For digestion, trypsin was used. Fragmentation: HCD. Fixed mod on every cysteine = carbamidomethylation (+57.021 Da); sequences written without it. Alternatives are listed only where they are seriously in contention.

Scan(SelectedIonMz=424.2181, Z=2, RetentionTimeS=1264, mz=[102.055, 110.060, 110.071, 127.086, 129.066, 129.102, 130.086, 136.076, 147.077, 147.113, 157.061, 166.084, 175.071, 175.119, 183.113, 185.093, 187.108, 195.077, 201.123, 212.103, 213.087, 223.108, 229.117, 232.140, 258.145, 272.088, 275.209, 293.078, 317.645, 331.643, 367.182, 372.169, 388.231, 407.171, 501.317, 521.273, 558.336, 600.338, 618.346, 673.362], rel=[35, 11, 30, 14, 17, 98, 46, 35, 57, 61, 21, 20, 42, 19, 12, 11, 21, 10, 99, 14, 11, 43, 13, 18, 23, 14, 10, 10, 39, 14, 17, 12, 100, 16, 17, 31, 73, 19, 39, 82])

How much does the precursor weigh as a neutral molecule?
846.422 Da, the result of (m/z minus 1.00728) times 2.

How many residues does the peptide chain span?
It contains 9 residues.

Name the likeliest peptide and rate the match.
SSDGLGVGR, 0.99

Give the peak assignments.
[(147.077, "a2"), (157.061, "b2-H2O"), (175.071, "b2"), (175.119, "y1"), (232.140, "y2"), (272.088, "b3-H2O"), (388.231, "y4"), (501.317, "y5"), (558.336, "y6"), (673.362, "y7")]

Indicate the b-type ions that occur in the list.
b2.

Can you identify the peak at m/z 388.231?
m/z 388.231, ion y4, the last 4 residues (GVGR), charge 1+.

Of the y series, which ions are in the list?
y1, y2, y4, y5, y6 and y7.